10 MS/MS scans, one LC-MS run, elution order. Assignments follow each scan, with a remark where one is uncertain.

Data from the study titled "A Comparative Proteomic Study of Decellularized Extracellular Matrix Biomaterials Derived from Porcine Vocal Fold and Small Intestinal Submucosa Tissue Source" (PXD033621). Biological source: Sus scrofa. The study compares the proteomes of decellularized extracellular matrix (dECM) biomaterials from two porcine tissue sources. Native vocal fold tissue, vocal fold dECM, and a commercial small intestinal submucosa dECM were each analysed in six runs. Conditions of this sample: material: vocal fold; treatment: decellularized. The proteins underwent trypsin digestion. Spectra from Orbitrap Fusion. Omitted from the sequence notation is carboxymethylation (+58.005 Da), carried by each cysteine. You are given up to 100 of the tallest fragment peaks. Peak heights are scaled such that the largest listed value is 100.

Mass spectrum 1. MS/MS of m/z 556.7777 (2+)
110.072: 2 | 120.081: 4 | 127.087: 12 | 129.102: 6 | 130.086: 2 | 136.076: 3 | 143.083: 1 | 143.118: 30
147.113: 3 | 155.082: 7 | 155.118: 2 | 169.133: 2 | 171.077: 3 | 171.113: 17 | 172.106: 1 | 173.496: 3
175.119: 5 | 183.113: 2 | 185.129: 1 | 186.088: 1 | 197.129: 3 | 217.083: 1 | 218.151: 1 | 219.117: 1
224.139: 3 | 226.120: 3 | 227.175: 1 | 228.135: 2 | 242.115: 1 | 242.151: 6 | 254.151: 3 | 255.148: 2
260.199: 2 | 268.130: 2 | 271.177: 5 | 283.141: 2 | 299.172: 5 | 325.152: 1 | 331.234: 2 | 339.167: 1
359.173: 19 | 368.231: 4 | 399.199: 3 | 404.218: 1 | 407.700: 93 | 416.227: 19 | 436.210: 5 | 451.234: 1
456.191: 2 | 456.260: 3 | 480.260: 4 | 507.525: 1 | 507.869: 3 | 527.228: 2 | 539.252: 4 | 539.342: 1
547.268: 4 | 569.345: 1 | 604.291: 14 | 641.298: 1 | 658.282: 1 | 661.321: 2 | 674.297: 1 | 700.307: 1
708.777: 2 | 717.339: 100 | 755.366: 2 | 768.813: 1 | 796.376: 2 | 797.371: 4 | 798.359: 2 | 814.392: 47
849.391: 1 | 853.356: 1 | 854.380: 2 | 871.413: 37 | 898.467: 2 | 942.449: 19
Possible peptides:
1. GLAGPP[+15.9949]GMP[+15.9949]GAR (0.75)
Fragment matches: y1 = 175.119; y4 = 416.227; y5 = 547.268; y6 = 604.291; y7 = 717.339; y7++ = 359.173; y8 = 814.392; y8++ = 407.700; y9 = 871.413; y9++ = 436.210; y10 = 942.449; b2 = 171.113; b3 = 242.151; b4 = 299.172; y4-NH3 = 399.199; y7-NH3 = 700.307; y8-NH3 = 797.371; y9-NH3 = 854.380; b3-H2O = 224.139; b10-H2O = 849.391; a2 = 143.118; a4 = 271.177; internal-GP-CO = 127.087; internal-P[+15.9949]G-CO = 143.083; internal-GP = 155.082; internal-P[+15.9949]G = 171.077; internal-LA = 185.129; internal-AGP = 226.120; internal-P[+15.9949]GA = 242.115; internal-GPP[+15.9949] = 268.130; internal-GPP[+15.9949]G = 325.152; internal-AGPP[+15.9949] = 339.167

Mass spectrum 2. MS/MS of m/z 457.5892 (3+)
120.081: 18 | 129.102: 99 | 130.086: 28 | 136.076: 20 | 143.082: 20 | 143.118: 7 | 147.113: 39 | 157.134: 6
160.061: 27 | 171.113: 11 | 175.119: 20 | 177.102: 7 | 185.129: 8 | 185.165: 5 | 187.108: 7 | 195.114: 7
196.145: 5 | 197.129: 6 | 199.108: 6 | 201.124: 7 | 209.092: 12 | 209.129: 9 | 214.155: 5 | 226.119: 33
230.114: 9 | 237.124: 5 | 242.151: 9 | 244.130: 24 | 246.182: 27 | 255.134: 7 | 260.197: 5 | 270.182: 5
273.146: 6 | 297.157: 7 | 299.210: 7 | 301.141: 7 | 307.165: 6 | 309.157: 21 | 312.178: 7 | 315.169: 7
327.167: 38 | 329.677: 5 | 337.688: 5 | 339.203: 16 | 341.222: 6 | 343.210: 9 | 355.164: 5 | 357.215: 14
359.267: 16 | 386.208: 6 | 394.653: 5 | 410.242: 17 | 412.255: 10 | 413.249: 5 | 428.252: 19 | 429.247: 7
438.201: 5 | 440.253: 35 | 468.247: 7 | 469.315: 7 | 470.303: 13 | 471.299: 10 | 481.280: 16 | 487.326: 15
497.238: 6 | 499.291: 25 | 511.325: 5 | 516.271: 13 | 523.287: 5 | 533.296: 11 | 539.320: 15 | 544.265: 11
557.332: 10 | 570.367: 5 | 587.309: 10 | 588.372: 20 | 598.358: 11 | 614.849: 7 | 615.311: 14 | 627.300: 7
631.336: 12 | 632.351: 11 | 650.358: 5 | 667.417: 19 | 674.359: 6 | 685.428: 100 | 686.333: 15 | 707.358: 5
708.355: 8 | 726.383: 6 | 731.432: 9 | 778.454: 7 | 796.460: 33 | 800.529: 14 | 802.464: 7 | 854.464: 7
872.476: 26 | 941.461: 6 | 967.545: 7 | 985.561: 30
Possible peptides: unassigned

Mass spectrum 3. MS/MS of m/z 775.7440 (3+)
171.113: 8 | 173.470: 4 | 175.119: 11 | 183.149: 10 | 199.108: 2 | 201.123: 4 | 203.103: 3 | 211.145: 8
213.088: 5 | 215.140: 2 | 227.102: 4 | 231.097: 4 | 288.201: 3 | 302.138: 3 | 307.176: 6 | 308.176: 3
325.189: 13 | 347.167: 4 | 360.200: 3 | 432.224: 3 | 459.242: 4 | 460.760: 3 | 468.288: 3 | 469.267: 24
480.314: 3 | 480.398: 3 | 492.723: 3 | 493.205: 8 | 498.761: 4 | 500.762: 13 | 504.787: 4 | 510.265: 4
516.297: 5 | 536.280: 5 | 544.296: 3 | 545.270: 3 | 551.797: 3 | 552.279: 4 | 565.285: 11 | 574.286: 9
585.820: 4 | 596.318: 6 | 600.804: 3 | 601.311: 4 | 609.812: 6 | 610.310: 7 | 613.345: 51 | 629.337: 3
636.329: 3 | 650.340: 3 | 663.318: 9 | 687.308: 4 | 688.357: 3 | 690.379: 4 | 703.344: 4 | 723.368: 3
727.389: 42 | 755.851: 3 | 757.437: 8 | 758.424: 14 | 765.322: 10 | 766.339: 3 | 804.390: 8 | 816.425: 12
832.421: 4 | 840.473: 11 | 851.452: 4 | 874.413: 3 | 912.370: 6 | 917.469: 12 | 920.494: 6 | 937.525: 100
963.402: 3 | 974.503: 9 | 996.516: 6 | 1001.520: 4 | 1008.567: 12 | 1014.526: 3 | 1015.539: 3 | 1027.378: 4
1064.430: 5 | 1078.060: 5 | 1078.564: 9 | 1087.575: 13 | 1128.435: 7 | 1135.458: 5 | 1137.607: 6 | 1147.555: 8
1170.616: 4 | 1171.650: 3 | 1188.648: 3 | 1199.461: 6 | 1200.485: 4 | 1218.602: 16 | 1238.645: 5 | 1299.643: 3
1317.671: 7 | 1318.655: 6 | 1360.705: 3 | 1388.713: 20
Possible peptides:
1. VAPEEHPTLLTEAPLNPK[+27.9949]ANR (0.90)
Precursor error: -1.0 ppm
Order not shown by the fragments: V1-A2, P3-H6, P7-L9, A19-N20
Fragment matches: y1 = 175.119; y3 = 360.200; y4 = 516.297; y5 = 613.345; y5++ = 307.176; y6 = 727.389; y7 = 840.473; y8 = 937.525; y8++ = 469.267; y9 = 1008.567; y9++ = 504.787; y10 = 1137.607; y11 = 1238.645; y19++ = 1078.060; b2 = 171.113; b6 = 663.318; b9 = 974.503; b10 = 1087.575; b10++ = 544.296; b11 = 1188.648; b12 = 1317.671; b13 = 1388.713; y5-NH3 = 596.318; y8-NH3 = 920.494; y8-NH3++ = 460.760; b11-H2O = 1170.616; b11-H2O++ = 585.820; b12-H2O = 1299.643; b12-H2O++ = 650.340; internal-PL-CO = 183.149; internal-PT = 199.108; internal-TE-CO = 203.103; internal-PL = 211.145; internal-TE-H2O = 213.088; internal-TL = 215.140; internal-PE = 227.102; internal-TE = 231.097; internal-TEA = 302.138; internal-PLN = 325.189; internal-PEEH = 493.205; y19++ 13C = 1078.564

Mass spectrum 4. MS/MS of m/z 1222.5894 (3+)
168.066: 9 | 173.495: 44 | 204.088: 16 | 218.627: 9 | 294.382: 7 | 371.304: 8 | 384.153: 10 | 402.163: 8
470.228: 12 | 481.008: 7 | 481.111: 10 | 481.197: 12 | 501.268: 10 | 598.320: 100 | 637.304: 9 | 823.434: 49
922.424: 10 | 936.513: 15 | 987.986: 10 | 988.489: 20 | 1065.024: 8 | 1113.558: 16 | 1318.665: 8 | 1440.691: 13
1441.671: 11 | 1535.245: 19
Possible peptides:
1. TGDAGPVGPP[+15.9949]GPP[+15.9949]GPPGPPGPPSGGFDFSFLPQPPQEK (0.15)
2. TGDAGPVGPP[+15.9949]GPPGPP[+15.9949]GPPGPPSGGFDFSFLPQPPQEK (0.15)
Fragment matches (best match): y4 = 501.268; y5 = 598.320; y7 = 823.434; y8 = 936.513; y18++ = 987.986; y20++ = 1065.024; y21++ = 1113.558; b5 = 402.163; b11 = 922.424; b17 = 1440.691; b5-H2O = 384.153; y18++ 13C = 988.489

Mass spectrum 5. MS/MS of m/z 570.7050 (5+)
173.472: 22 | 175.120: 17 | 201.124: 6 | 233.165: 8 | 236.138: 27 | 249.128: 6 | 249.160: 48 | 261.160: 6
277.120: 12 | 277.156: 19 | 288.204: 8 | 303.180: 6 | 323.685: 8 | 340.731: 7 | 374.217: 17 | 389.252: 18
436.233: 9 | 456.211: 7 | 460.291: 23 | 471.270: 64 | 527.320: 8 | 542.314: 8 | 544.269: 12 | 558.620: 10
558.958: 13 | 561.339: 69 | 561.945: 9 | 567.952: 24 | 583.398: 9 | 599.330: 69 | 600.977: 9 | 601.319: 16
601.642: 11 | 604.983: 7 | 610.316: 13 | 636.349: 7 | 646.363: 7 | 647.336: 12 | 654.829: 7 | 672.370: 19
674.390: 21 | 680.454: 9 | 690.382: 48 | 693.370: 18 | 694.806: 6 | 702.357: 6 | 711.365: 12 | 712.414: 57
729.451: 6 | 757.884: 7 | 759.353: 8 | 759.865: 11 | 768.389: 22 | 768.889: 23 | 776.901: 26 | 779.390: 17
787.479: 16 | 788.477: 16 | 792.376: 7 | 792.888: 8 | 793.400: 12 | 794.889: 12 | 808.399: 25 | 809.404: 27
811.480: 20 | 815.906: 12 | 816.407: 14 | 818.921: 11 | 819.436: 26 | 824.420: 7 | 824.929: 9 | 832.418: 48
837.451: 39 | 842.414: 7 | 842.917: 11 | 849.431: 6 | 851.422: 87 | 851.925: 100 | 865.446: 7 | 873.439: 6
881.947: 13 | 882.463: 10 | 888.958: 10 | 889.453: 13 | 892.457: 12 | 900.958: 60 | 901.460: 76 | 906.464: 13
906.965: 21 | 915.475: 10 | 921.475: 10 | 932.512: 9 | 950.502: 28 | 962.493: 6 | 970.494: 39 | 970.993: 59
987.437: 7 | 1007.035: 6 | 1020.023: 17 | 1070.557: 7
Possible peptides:
1. YLN[+0.9840]SFSHVGTGIVHAINQVVLGAPAGAR (0.70)
2. YLNSFSHVGTGIVHAIN[+0.9840]QVVLGAPAGAR (0.05)
Fragment matches (best match): y1 = 175.120; y3 = 303.180; y4 = 374.217; y5 = 471.270; y5++ = 236.138; y6 = 542.314; y7 = 599.330; y8 = 712.414; y9 = 811.480; b2 = 277.156; b15++ = 792.888; b16++ = 849.431; b17++ = 906.464; b18++ = 970.494; b18+++ = 647.336; b19++ = 1020.023; a2 = 249.160; internal-HAIN = 436.233; b17++ 13C = 906.965; b18++ 13C = 970.993

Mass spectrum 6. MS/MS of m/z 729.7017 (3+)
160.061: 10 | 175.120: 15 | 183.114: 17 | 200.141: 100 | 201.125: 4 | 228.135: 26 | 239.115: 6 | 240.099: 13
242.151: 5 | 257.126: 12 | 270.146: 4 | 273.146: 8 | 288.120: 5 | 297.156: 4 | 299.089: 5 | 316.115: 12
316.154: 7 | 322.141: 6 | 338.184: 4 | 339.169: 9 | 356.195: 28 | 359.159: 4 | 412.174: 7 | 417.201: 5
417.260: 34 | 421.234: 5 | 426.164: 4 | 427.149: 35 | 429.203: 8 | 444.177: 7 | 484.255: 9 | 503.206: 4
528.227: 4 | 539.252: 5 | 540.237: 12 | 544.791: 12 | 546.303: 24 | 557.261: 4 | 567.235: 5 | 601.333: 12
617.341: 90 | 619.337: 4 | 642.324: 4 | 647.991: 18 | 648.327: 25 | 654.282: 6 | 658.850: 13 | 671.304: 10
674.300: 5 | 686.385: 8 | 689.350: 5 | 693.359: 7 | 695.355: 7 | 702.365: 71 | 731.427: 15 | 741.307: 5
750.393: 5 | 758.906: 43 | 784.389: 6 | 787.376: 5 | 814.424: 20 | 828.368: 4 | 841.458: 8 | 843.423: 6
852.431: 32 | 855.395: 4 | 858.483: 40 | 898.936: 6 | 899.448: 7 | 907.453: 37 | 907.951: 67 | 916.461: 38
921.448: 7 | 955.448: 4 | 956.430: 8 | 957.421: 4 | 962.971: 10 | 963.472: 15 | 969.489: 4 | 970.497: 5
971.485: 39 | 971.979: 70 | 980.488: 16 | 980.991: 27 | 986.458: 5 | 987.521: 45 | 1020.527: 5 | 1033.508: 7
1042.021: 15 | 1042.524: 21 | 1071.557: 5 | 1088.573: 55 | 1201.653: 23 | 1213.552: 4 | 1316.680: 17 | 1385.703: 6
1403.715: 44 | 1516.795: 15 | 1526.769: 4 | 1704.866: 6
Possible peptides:
1. VQQLEDAMGRLQ[+0.9840]AEASQRR (0.30)
2. VQQLEDAMGR[+0.9840]LQAEASQRR (0.10)
Fragment matches (best match): y1 = 175.120; y4 = 546.303; y5 = 617.341; y12 = 1403.715; y12++ = 702.365; y16++ = 916.461; y17++ = 980.488; b2 = 228.135; b3 = 356.195; b7 = 784.389; y9-NH3 = 1042.524; y12-H2O = 1385.703; y12-H2O++ = 693.359; y16-H2O++ = 907.453; y16-NH3++ = 907.951; y17-H2O++ = 971.485; y17-NH3++ = 971.979; b3-H2O = 338.184; b3-NH3 = 339.169; a2 = 200.141; internal-QL = 242.151; internal-QQ = 257.126; internal-EAS = 288.120; internal-EDA = 316.115; internal-AEAS = 359.159; internal-LEDA = 429.203; y17++ 13C = 980.991

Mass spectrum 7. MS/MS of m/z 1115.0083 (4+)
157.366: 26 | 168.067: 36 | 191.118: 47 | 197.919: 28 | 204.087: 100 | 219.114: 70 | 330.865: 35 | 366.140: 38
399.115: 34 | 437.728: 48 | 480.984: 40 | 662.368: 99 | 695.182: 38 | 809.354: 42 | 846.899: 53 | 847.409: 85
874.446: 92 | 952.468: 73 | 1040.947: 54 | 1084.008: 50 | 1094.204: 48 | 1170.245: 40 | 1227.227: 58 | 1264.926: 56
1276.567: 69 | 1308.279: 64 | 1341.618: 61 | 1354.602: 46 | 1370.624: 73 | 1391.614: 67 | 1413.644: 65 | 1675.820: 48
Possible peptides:
1. FAESTEISELAHNFVMVN[+0.9840]LEDEEEPKDEDFSPDGGYIPR (0.55)
2. FAESTEISELAHNFVMVNLEDEEEPKDEDFSPDGGYIPR via the M+1 peak (0.20)
Fragment matches (best match): y6 = 662.368; y8 = 874.446; y8++ = 437.728; y15++ = 846.899; y22++ = 1276.567; y24++ = 1391.614; y32+++ = 1227.227; y33+++ = 1264.926; y35+++ = 1341.618; y36+++ = 1370.624; y37+++ = 1413.644; b2 = 219.114; b15 = 1675.820; a2 = 191.118

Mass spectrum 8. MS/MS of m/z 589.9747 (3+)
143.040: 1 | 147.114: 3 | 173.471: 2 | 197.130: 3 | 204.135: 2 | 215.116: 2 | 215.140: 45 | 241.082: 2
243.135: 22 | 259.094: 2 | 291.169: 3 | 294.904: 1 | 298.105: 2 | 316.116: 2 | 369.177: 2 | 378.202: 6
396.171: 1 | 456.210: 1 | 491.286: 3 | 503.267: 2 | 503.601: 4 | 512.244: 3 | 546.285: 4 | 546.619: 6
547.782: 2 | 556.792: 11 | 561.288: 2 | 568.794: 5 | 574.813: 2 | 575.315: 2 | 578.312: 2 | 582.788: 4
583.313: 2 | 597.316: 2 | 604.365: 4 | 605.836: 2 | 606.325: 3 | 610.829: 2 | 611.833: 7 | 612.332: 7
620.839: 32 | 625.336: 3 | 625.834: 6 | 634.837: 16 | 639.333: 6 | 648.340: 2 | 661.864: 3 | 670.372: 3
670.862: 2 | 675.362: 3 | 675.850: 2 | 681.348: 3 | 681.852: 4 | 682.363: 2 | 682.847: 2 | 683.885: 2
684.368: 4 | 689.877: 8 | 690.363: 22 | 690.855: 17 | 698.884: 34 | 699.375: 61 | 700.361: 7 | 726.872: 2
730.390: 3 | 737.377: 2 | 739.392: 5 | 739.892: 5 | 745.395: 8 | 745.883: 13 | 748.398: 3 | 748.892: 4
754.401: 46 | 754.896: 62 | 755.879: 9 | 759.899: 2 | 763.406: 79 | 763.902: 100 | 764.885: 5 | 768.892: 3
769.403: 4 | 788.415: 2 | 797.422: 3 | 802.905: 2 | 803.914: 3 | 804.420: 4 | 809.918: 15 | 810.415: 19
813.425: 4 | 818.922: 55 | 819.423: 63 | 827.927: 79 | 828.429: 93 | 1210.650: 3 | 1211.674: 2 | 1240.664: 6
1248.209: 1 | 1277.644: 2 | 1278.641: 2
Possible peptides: unknown

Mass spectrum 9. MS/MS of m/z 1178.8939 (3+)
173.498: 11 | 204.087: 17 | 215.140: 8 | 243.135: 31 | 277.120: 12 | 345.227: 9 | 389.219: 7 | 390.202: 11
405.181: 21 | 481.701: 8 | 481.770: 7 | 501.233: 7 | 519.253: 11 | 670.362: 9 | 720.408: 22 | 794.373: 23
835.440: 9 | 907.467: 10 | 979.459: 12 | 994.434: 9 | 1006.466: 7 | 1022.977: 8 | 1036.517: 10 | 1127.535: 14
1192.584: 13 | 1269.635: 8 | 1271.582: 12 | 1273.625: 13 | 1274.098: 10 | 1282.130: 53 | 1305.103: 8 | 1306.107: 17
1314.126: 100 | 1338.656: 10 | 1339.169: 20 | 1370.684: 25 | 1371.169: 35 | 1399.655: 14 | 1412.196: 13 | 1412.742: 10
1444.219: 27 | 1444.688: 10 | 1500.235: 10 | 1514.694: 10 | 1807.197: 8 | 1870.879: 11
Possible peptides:
1. IEFEQFLPM[+15.9949]LQAISNNKDQGSYEDFVEGLR via the M+1 peak (0.70)
2. IEFEQFLPM[+15.9949]LQ[+0.9840]AISNNKDQGSYEDFVEGLR (0.10)
3. IEFEQFLP[+15.9949]MLQ[+0.9840]AISNNKDQGSYEDFVEGLR (0.05)
Fragment matches (best match): y3 = 345.227; y6 = 720.408; y7 = 835.440; y9 = 1127.535; y11 = 1271.582; y12 = 1399.655; y13 = 1514.694; y16 = 1870.879; y17++ = 979.459; y23++ = 1314.126; y24++ = 1370.684; y25++ = 1444.219; b2 = 243.135; b3 = 390.202; b4 = 519.253; b6 = 794.373; b7 = 907.467; y23-CH4SO++ = 1282.130; y23-H2O++ = 1305.103; b4-H2O = 501.233; a2 = 215.140; internal-EF = 277.120; internal-QFL = 389.219; internal-FEQ = 405.181; internal-PM[+15.9949]LQAI = 670.362

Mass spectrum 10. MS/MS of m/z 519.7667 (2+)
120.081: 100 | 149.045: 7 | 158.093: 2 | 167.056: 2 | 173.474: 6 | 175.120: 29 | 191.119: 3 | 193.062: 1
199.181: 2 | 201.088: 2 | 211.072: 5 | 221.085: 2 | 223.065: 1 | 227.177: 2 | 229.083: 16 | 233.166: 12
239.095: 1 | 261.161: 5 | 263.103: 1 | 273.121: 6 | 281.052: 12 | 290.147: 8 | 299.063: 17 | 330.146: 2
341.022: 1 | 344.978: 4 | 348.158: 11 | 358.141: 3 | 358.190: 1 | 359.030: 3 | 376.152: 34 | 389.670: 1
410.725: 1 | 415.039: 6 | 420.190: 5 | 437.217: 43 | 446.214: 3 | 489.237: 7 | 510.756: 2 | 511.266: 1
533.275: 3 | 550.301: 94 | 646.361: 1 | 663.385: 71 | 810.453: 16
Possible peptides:
1. [+27.9949]-EAFLLFDR (0.85)
Precursor error: +0.6 ppm
Order not shown by the fragments: E1-A2
Fragment matches: y1 = 175.120; y2 = 290.147; y3 = 437.217; y4 = 550.301; y5 = 663.385; y6 = 810.453; b2 = 229.083; b3 = 376.152; b4 = 489.237; y1-NH3 = 158.093; y2-NH3 = 273.121; y3-NH3 = 420.190; y4-NH3 = 533.275; y5-NH3 = 646.361; b2-H2O = 211.072; b3-H2O = 358.141; a2 = 201.088; a3 = 348.158; internal-LL-CO = 199.181; internal-LL = 227.177; internal-FL-CO = 233.166; internal-FL = 261.161; internal-FD = 263.103; imm. F = 120.081